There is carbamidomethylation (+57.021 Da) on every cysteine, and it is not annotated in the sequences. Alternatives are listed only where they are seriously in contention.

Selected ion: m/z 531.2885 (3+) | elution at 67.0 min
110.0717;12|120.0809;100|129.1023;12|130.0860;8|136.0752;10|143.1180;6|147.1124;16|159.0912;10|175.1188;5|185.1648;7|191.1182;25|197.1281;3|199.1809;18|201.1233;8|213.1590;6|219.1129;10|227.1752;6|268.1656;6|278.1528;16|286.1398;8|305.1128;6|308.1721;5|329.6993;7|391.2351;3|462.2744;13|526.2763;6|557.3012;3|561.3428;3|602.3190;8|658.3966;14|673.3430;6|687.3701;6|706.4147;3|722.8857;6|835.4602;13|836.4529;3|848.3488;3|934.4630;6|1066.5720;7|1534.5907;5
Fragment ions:
ion	m/z
y1 +K	147.11
y2 +M	278.15
y3 +I	391.24
y4 +A	462.27
y5 +V	561.34
y6 +P	658.40
y6^2+	329.70
y9 +FFN	1066.57
y10^2+ +H	602.32
y12^2+ +GL	687.37
y13^2+ +A	722.89
b2 +FA	219.11
b5 +GLH	526.28
b6 +F	673.34
b8 +FN	934.46
y1-H2O	129.10
y1-NH3	130.09
a2	191.12
int(PV)	197.13
int(PVA)	268.17
int(GLH)	308.17
H immonium	110.07
F immonium	120.08
Putative peptide: FAGLHFFNPVAIMK
Reliability: confident, 99%
Chemical formula: C78H114N18O16S
Protein: 3-hydroxyacyl-CoA dehydrogenase (PSYICH_LOCUS1880, A0A9P0CG67)
Protein positions: 160-173
Measured neutral mass: 1590.844 Da

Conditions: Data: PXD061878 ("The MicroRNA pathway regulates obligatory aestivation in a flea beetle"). Sample origin: Psylliodes chrysocephalus. Enzyme: trypsin. Spectra were acquired by HCD fragmentation; the instrument was Q Exactive.